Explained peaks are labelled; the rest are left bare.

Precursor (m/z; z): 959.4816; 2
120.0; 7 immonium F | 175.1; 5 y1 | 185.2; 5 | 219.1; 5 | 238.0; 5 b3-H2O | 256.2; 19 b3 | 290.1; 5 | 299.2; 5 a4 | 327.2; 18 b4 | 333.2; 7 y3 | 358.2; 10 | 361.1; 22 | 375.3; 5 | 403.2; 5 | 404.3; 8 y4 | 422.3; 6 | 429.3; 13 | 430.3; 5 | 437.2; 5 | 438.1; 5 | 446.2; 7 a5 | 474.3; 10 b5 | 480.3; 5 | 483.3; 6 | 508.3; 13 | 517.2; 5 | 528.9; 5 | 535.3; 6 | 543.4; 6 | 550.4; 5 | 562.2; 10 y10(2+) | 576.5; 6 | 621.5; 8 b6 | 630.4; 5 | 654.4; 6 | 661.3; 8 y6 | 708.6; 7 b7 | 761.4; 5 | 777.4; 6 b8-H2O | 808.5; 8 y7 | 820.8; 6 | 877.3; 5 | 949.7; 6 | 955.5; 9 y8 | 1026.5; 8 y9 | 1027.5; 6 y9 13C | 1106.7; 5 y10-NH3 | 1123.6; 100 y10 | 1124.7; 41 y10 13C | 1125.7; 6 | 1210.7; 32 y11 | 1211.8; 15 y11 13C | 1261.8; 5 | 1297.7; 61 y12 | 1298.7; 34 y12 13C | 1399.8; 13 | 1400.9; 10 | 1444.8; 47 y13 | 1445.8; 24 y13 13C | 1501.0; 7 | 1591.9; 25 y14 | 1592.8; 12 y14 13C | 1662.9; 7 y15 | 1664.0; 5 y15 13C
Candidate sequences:
1) AAIAFFSSPAFFQEAASR: 0.99
Monoisotopic mass: 1916.9421 Da
Error: +3.4 ppm
Cleavages seen: 13 of 17
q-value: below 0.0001
Protein: Uncharacterized protein (TGME49_272155, S8GJ81)
Residues: 1841-1858
Precursor neutral mass: 1916.949 Da
Order not fixed by the main ion series: A1-I3, Q13-E14, A16-S17

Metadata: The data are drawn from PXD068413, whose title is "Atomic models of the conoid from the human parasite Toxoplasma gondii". Species sampled: Toxoplasma gondii. Enzyme: trypsin. Recorded on Orbitrap Eclipse. Fragment masses are of low resolution, good to about 0.5 m/z.